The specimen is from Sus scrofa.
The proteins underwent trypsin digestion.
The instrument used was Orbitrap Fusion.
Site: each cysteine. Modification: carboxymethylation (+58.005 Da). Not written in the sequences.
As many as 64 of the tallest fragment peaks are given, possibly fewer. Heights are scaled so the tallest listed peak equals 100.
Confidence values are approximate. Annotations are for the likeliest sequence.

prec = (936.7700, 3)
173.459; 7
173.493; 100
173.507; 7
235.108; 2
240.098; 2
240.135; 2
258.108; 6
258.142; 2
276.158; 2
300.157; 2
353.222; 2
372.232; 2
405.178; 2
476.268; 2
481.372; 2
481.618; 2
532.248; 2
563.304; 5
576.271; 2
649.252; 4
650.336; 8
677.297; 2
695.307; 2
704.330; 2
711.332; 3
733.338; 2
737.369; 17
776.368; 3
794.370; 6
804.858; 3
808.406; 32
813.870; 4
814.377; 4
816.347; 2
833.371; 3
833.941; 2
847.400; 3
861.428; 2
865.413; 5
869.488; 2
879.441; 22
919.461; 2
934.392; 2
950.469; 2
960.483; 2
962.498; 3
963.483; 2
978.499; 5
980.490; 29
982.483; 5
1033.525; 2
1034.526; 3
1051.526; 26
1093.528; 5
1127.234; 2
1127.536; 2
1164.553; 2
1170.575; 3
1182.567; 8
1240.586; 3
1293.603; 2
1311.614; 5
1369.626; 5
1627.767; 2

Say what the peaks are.
240.098 [internal EQ-18]; 240.135 [b(2)-18]; 258.108 [internal EQ]; 258.142 [b(2)]; 276.158 [y(2)]; 300.157 [internal ALD]; 353.222 [b(3)-18]; 405.178 [internal FEQ]; 476.268 [y(4)]; 532.248 [b(4)]; 563.304 [y(5)]; 650.336 [y(6)]; 677.297 [b(5)-18]; 695.307 [b(5)]; 711.332 [y(14)-18^2]; 737.369 [y(7)]; 776.368 [b(6)-18]; 794.370 [b(6)]; 804.858 [b(13)-18^2]; 808.406 [y(8)]; 813.870 [b(13)^2]; 814.377 [b(13)^2 M+1]; 847.400 [b(7)-18]; 861.428 [y(9)-18]; 865.413 [b(7)]; 879.441 [y(9)]; 960.483 [b(8)-18]; 978.499 [b(8)]; 980.490 [y(10)]; 1033.525 [y(11)-18]; 1034.526 [y(11)-18 M+1]; 1051.526 [y(11)]; 1093.528 [b(9)]; 1164.553 [y(12)-18]; 1182.567 [y(12)]; 1240.586 [b(10)]; 1293.603 [y(13)-18]; 1311.614 [y(13)]; 1369.626 [b(11)]

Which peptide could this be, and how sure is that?
EKLCYVALDFEQEMATAASSSSLEK
Certainty: 0.99

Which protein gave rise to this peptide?
Actin, cytoplasmic 1 (ACTB, Q6QAQ1), residues 214 to 238 (other genes whose proteins hold it: 11).

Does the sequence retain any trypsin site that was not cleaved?
n = 1; after K2.

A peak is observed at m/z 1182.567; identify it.
Ion: y(12). m/z: 1182.567. Corresponds to the last 12 residues (MATAASSSSLEK), charge 1+.

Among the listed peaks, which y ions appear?
y2, y4, y5, y6, y7, y8, y9, y10, y11, y12 and y13.